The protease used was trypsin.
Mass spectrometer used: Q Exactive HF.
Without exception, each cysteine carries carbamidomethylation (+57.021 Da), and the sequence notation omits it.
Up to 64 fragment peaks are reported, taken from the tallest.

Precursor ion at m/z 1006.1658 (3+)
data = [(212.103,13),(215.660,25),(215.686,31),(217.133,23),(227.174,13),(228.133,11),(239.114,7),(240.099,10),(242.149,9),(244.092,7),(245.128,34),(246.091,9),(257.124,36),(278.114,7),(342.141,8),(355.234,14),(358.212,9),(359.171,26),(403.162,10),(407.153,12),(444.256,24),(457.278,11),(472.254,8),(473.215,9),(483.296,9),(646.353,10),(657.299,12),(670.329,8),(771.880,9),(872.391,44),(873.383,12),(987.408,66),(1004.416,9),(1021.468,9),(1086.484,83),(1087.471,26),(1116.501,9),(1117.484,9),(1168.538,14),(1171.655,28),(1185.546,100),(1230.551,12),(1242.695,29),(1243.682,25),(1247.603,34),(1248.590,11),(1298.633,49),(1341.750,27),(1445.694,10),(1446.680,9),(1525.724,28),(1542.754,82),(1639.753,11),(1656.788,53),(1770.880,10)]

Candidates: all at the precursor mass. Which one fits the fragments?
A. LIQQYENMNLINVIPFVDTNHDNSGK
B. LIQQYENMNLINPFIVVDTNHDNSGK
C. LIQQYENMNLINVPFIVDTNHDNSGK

B, namely LIQQYENMNLINPFIVVDTNHDNSGK. A count of matched b and y ions gives 12 for A, 15 for B and 12 for C.

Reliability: 99%
Peak labels: NP internal 212.103 | PF-28 internal 217.133 | b2 227.174 | NL internal 228.133 | IQ internal 242.149 | EN internal 244.092 | PF internal 245.128 | NM internal 246.091 | QQ internal 257.124 | b3 355.234 | PFI internal 358.212 | MNL internal 359.171 | YEN internal 407.153 | PFIV internal 457.278 | INPF internal 472.254 | NMNL internal 473.215 | b4 483.296 | b5 646.353 | y6 657.299 | y14^2+ 771.880 | y8 872.391 | y9 987.408 | y10 1086.484 | b9-18 1116.501 | b9-17 1117.484 | y11-17 1168.538 | y11 1185.546 | b10 1247.603 | y12 1298.633 | y13 1445.694 | y14-17 1525.724 | y14 1542.754 | y15-17 1639.753 | y15 1656.788